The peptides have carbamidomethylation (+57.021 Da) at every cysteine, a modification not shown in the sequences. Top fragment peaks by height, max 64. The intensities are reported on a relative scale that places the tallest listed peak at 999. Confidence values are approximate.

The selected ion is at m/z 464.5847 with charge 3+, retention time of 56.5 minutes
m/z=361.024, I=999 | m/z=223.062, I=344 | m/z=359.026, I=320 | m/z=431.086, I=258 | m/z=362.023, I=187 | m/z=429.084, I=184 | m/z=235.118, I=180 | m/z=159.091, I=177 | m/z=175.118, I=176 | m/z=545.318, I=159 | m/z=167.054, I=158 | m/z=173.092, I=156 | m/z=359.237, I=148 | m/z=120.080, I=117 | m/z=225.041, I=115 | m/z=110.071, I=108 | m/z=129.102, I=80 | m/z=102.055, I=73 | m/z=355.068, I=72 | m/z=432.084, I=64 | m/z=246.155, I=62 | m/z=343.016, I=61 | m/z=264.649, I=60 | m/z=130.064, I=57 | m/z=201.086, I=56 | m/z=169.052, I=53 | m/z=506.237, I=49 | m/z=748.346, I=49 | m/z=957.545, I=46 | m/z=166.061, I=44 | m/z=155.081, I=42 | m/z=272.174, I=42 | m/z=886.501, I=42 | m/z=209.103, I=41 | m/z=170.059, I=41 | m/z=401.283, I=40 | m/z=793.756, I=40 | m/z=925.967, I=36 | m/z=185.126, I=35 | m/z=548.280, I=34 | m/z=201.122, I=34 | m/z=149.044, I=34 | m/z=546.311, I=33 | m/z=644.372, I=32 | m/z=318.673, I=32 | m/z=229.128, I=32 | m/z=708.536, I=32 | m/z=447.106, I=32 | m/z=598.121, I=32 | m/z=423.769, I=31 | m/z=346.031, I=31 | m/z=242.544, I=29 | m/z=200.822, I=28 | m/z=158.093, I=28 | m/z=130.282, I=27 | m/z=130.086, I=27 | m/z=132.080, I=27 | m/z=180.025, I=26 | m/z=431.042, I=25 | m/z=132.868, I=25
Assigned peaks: 175.118 y1; 246.155 y2; 359.237 y3; 545.318 y4; 886.501 y7; 957.545 y8; 201.086 b2; 506.237 b5; 158.093 y1-NH3; 229.128 y2-NH3; 264.649 y4-NH3 2+; 173.092 a2; 548.280 PHALE internal; 102.055 imm E; 110.071 imm H; 159.091 imm W
Top candidate: AEPHALEVWIAR 99%
Mods: none
Calculated mass: 1390.7357 Da
Explained intensity: 25%
Bonds covered: 7 of 11
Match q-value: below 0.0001
Source protein: Putative Cytochrome c (NITMOv2_0573, A0A0K2G829)
Species: Nitrospira moscoviensis
Neutral mass: 1390.732 Da
Stretches of unproven order: A1-E2, P3-H4, L6-V8

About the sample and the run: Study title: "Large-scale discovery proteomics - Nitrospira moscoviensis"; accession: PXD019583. Sample: Nitrospira moscoviensis. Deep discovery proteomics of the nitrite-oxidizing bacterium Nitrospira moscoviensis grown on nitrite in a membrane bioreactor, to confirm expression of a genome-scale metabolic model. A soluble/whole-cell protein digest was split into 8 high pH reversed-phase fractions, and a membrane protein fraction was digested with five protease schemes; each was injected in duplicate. Recorded for this sample: run type: fraction series; strain: M-1; genome: NZ_CP011801.1; material: cells; medium: NOB mineral salts medium with nitrite; setting: membrane bioreactor, steady state; extract: soluble protein fraction, high pH reversed-phase fractionated; fraction: high pH fraction 8. Digest: trypsin. Tandem mass spectra were obtained on Q Exactive.